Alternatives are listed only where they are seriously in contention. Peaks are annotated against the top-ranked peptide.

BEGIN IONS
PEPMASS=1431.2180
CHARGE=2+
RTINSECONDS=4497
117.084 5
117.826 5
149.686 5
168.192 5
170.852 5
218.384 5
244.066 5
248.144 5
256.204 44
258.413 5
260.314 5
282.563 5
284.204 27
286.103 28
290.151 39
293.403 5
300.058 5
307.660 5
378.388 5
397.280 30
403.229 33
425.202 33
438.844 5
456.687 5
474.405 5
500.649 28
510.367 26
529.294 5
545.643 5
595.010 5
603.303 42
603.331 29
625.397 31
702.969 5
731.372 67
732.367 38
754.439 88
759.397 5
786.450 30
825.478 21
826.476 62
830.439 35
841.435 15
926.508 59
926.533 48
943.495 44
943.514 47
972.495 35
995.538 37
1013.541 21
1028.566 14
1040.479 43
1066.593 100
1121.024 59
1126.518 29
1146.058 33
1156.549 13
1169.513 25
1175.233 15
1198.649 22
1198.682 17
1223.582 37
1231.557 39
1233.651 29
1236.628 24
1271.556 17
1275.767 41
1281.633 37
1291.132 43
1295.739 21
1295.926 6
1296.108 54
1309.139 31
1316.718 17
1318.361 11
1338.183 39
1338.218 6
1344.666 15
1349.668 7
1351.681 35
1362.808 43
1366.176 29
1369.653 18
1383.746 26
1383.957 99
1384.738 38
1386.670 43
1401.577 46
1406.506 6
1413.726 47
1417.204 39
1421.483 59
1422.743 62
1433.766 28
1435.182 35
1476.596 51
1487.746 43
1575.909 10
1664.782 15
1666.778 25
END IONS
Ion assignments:
- 1066.59: b10-H2O
- 754.44: b6
- 731.37: y6
- 926.51: b8
- 943.51: y8
- 256.20: a2
- 603.30: y5
- 290.15: y2
- 1384.74: b13 M+1
- 995.54: b9-H2O
- 830.44: y7
- 403.23: y3
- 625.40: b5
- 397.28: b3
- 1383.75: b13
- 510.37: b4
- 1013.54: b9
- 825.48: b7
- 1664.78: y14
- 1349.67: y11
Best candidate: [Carbamidomethyl]-ILLLDEATSALDAENEYLVQEALDR, medium, 75%; something unlisted, very low, 25%
Measured neutral mass: 2860.421 Da

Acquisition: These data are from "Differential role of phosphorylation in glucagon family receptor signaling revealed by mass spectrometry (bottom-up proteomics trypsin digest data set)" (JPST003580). Derived from Homo sapiens. The enzyme used for digestion was trypsin.